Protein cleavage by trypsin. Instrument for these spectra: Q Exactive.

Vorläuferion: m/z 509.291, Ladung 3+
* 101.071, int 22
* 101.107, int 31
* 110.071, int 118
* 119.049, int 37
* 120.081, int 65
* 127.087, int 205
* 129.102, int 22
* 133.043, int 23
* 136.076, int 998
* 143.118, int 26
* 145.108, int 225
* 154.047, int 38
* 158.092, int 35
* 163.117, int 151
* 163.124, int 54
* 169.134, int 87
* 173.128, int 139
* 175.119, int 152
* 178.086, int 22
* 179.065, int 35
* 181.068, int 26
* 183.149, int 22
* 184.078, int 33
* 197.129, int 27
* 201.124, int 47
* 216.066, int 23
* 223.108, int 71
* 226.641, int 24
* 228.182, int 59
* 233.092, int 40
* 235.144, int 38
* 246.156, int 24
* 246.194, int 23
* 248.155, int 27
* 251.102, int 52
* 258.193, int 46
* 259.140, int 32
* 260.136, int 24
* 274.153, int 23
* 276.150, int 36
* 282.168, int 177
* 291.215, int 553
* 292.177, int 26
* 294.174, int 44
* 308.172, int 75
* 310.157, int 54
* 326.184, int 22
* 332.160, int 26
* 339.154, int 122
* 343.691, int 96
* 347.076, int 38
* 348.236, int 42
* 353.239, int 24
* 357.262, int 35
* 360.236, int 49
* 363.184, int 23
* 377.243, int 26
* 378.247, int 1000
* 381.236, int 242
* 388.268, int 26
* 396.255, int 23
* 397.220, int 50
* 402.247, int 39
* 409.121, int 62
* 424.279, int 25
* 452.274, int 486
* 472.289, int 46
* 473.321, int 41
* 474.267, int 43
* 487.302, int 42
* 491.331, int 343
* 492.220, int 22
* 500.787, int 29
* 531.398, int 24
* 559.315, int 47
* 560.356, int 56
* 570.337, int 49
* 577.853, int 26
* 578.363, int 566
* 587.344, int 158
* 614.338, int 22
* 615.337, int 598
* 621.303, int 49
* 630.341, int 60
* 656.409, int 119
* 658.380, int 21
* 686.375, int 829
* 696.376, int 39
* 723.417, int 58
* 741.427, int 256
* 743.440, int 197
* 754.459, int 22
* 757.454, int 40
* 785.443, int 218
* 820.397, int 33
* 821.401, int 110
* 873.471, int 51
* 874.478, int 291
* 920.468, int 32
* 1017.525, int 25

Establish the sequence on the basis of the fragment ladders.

Neutral precursor mass: 1524.851 Da, from m/z 509.291 at charge 3+.

y ladder, starting at 19.018 for water plus a proton, read from the C-terminus:
y1 291.215: +272.197 = K(+144.10)
y2 378.247: +87.032 = S
y3 491.331: +113.084 = L/I
y4 578.363: +87.032 = S
y5 741.427: +163.064 = Y
Gap between the last y ion and the whole peptide (MH+): 784.43 = a stretch that the mass alone does not identify

b-ion series, N-terminus onward, starting at 1.007 (a proton):
b1 282.168: +281.161 = H with the terminal +144.10
b2 381.236: +99.068 = V
b3 452.274: +71.038 = A
b4 615.337: +163.063 = Y
b5 686.375: +71.038 = A
b6 785.443: +99.068 = V

The peptide that matches is [iTRAQ4plex]-HVAYAVYSLSK[iTRAQ4plex], with a calculated mass of 1524.854 Da. The ladders do not distinguish L from I.

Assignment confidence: 99%
Labelled peaks: y2 = 378.247; imm Y = 136.076; b5 = 686.375; b4 = 615.337; y4 = 578.363; y1 = 291.215; b3 = 452.274; y3 = 491.331; y5 = 741.427; b2 = 381.236; tag ion = 145.108; b6 = 785.443; b1 = 282.168; a4 = 587.344; int SL-CO = 173.128; imm H = 110.071; b5(2+) = 343.691; b4(2+) = 308.172; int YS-CO = 223.108; y5-H2O = 723.417; y4-H2O = 560.356; int YS = 251.102; y2-H2O = 360.236; int SL = 201.124; y3-H2O = 473.321; int YS-H2O = 233.092; b8-H2O = 1017.525; a3 = 424.279; a2 = 353.239; b3(2+) = 226.641; y10-NH3(2+) = 614.338; a5 = 658.380